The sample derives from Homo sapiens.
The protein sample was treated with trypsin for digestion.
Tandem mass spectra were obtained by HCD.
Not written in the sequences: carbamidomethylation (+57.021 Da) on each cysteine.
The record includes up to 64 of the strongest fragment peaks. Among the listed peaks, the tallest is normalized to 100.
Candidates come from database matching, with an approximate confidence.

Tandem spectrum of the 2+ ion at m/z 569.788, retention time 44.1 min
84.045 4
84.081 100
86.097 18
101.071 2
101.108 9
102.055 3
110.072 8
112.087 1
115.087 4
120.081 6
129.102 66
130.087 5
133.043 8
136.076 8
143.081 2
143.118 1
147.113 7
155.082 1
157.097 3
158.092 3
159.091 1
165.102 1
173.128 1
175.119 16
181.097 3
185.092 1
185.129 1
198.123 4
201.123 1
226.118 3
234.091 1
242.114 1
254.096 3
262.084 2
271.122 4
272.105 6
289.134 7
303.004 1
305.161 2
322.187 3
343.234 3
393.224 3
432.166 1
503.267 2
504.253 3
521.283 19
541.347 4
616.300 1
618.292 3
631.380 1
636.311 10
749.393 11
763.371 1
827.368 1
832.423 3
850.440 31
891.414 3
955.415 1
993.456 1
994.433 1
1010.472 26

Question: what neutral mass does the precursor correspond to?
Neutral mass: 1137.561 Da; formula: (m/z − 1.00728) × 2.

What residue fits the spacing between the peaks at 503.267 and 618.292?
gap=115.025; residue=aspartate (D); residue mass=115.027

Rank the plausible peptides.
KCTLDQAFR [confident, 99%]

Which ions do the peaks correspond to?
K-NH3 immonium (84.081), y7 (850.440), y8 (1010.472), y4 (521.283), L/I immonium (86.097), y1 (175.119), y6 (749.393), y5 (636.311), a1 (101.108), C(cam) immonium (133.043), b2 (289.134), F immonium (120.081), b2-NH3 (272.105), Q-NH3 immonium (84.045), b2-H2O (271.122), y1-NH3 (158.092), y2 (322.187), y3 (393.224), y4-NH3 (504.253), b5 (618.292), b4 (503.267), int CT (262.084), Q immonium (101.071), y2-NH3 (305.161), int CT-CO (234.091), R-NH3 immonium (112.087)

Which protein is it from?
THO complex subunit 1 (THOC1, Q96FV9), residues 48 to 56.

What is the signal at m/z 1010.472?
Peak at m/z 1010.472, assigned y8: the last 8 residues (CTLDQAFR), charge 1+.